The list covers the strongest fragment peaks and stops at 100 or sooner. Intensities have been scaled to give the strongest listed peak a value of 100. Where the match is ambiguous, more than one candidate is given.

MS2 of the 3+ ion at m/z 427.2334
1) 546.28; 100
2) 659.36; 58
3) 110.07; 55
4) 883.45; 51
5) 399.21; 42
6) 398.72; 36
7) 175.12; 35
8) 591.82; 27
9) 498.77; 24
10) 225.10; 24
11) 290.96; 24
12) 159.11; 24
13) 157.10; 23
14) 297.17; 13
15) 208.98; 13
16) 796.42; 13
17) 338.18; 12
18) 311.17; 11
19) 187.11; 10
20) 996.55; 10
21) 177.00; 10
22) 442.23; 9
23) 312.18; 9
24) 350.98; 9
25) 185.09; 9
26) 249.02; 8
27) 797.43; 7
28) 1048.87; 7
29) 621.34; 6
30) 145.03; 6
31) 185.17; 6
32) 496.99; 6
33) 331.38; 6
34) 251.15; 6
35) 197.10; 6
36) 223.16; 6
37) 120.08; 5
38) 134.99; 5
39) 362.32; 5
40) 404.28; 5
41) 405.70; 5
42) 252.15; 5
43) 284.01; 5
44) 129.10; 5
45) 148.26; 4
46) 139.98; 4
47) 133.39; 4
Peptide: PSVISHLFSHR
P(correct): 99%
Mods: none; Monoisotopic mass: 1278.6833 Da; Protein: Acetyl-coenzyme A synthetase, cytoplasmic (ACSS2, Q9NR19); Protein positions: 686-696; Organism: Homo sapiens; Measured neutral mass: 1278.678 Da
Peak assignments:
  110.07 immonium H
  120.08 immonium F
  157.10 a2
  159.11 int(SV-CO)
  175.12 y1
  185.09 b2
  187.11 int(SV)
  197.10 int(SH-CO)
  223.16 int(HL-CO)
  225.10 int(SH)
  251.15 int(HL)
  311.17 b6 2+
  312.18 y2
  338.18 int(ISH)
  398.72 y6 2+
  399.21 y3
  442.23 y7 2+
  498.77 y8 2+
  546.28 y4
  591.82 y10 2+
  621.34 b6
  659.36 y5
  796.42 y6
  883.45 y7
  996.55 y8

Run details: The sample was prepared from Homo sapiens. Fragmentation was done with HCD.